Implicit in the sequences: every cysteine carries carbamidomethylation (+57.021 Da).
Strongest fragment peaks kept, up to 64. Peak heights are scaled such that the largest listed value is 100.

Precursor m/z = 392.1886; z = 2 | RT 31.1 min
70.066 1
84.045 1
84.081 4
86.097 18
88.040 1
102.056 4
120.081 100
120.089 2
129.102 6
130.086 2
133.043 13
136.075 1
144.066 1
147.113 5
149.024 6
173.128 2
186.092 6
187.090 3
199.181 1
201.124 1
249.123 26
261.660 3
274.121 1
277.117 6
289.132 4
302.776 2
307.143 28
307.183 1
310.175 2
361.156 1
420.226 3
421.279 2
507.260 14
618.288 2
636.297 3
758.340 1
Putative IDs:
1) EFSAAMK 80%
2) something unlisted 20%
Measured neutral mass: 782.363 Da
Annotated peaks:
147.113: y1
420.226: y4
507.260: y5
277.117: b2
129.102: y1-18
130.086: y1-17
102.056: a1
249.123: a2
274.121: internal AAM
361.156: internal SAAM
84.045: immonium E-18
84.081: immonium K-17
120.081: immonium F

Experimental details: Species: Drosophila melanogaster. The sample: material: flight muscle. Proteolysis was carried out with trypsin. Fragmentation by HCD; spectra measured on Q Exactive HF.